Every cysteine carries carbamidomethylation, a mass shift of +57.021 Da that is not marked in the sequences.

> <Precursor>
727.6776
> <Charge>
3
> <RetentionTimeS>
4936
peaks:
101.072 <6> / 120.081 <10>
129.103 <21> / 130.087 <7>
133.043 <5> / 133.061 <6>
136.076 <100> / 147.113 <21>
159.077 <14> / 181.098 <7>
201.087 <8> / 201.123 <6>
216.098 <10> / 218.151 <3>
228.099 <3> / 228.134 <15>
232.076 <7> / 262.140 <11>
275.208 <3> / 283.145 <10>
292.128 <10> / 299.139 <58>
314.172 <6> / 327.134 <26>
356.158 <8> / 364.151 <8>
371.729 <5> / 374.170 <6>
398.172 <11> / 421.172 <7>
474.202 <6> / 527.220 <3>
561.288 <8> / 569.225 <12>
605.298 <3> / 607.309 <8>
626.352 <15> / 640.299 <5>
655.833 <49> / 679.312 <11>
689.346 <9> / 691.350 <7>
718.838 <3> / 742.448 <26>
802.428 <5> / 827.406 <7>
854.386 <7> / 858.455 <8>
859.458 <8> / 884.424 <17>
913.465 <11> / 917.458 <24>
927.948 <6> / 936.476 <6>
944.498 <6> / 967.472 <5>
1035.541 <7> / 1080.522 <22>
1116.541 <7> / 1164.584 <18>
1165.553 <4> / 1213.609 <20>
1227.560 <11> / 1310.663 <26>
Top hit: YYAELCAPPGN(+0.98)SDPEQLKK [confident]
PTMs: deamidation on N11
Calculated mass: 2180.0096 Da
Error: +0.6 ppm
Share of listed intensity explained: 58%
Cleavages seen: 12 of 18
From protein: Phosphopentomutase (PGM2, Q96G03)
Species: Homo sapiens
Measured neutral mass: 2180.011 Da
Peak identities:
101.072 → Imm-Q
129.103 → y1-H2O
130.087 → y1-NH3
133.043 → Imm-C(cam)
136.076 → Imm-Y
147.113 → y1
201.087 → int AE
232.076 → int CA
275.208 → y2
299.139 → a2
314.172 → int AEL
327.134 → b2
364.151 → int YAE
371.729 → y6²⁺
398.172 → b3
474.202 → int AELC
527.220 → b4
569.225 → int PPGN(+0.98)SD
607.309 → y11²⁺
640.299 → b5
655.833 → y12²⁺
691.350 → y13²⁺
742.448 → y6
927.948 → y17²⁺
944.498 → y8
1116.541 → y10
1213.609 → y11
1310.663 → y12
Probably co-isolated: TGSQYDIQDAIDK, charge 2, m/z 727.34; its peaks: b2 159.077, y2 262.140, b4 374.170, y5 561.288, y6 689.346, y7 802.428, y8 917.458, y9 1080.522

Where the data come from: Organism: Homo sapiens. Sample details: material: cell line. Digestion of the proteins employed trypsin. Peptides were fragmented with HCD.